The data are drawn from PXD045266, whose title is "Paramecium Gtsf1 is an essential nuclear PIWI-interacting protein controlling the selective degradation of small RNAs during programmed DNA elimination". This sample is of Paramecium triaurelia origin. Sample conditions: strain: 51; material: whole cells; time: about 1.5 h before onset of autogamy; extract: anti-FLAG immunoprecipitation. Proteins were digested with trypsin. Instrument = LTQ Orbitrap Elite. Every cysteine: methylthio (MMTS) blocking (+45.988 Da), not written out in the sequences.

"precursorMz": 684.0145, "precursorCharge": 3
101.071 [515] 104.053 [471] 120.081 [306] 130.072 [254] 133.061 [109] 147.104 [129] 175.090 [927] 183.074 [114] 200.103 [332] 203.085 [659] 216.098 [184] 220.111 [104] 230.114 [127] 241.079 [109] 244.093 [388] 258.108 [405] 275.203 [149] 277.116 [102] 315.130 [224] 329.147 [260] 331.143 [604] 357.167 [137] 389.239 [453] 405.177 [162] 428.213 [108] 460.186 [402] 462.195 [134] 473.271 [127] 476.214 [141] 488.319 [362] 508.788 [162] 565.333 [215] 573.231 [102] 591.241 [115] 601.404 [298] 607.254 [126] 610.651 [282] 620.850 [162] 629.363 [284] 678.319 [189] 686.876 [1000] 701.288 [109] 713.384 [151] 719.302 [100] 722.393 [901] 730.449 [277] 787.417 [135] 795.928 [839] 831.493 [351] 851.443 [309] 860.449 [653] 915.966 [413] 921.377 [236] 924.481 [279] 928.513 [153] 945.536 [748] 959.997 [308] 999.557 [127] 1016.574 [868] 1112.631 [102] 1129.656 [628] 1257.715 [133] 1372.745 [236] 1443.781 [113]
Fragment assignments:
y4: 488.319
y5: 601.404
y6: 730.449
y7: 831.493
y8: 945.536
y8++: 473.271
y9: 1016.574
y9++: 508.788
y10: 1129.656
y10++: 565.333
y11: 1257.715
y11++: 629.363
y12: 1372.745
y12++: 686.876
y13: 1443.781
y13++: 722.393
y14++: 795.928
y15++: 860.449
y16++: 924.481
y17++: 959.997
b2: 203.085
b3: 331.143
b4: 460.186
b5: 607.254
b8: 921.377
y8-NH3: 928.513
y10-NH3: 1112.631
y11-NH3++: 620.850
y13-H2O++: 713.384
y14-NH3++: 787.417
y15-H2O++: 851.443
y16-NH3++: 915.966
a2: 175.090
internal AQ: 200.103
internal NT: 216.098
internal QE-CO: 230.114
internal N(deam)Q: 244.093
internal QE: 258.108
internal EF: 277.116
internal AN(deam)Q: 315.130
internal AQE: 329.147
internal QEF: 405.177
internal AN(deam)QL: 428.213
internal FAN(deam)Q: 462.195
internal AQEF: 476.214
imm(Q): 101.071
imm(M): 104.053
imm(F): 120.081
Potential peptides:
1. MAQEFAN(deam)QLANTEIVNKK (98%)
Elemental formula: C88H144N24O30S
Calculated monoisotopic mass: 2049.0201 Da
Precursor error: +0.8 ppm
Backbone bonds with an ion: 14 of 17
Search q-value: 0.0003
Source protein: Uncharacterized protein (PSON_ATCC_30995.1.T0880154, A0A8S1PVU4)
Protein positions: 308-325
Precursor neutral mass: 2049.022 Da